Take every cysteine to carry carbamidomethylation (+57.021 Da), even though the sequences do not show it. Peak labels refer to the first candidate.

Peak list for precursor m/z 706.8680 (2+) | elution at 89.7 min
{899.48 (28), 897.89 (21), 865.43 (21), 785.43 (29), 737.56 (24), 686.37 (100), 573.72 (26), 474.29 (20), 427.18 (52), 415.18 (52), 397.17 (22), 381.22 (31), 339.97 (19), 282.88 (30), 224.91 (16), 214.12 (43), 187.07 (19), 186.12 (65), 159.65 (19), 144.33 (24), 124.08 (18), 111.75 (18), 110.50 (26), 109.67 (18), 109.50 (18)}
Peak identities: {"187.07": "b2+", "397.17": "b4-H2O+", "415.18": "b4+", "427.18": "int(PDVD)", "474.29": "y4+", "686.37": "y6+", "785.43": "y7+", "899.48": "y8+"}
Putative IDs: {"ADIDVNVPDVDIK": 0.99}
Mods: none; Calculated monoisotopic mass: 1411.7195 Da; Mass error: +1.4 ppm; Backbone bonds with an ion: 6 of 12; Protein: AHNAK nucleoprotein (AHNAK, A0A671VWS5); Protein's organism: Sparus aurata; Measured neutral mass: 1411.721 Da; Stretches of unproven order: A1-D2, I3-D4, P8-D9, V10-K13

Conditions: This one is from Sparus aurata. Sample details: material: skin mucus; treatment: hypoxia. The proteins had been digested by trypsin. The instrument was Q Exactive.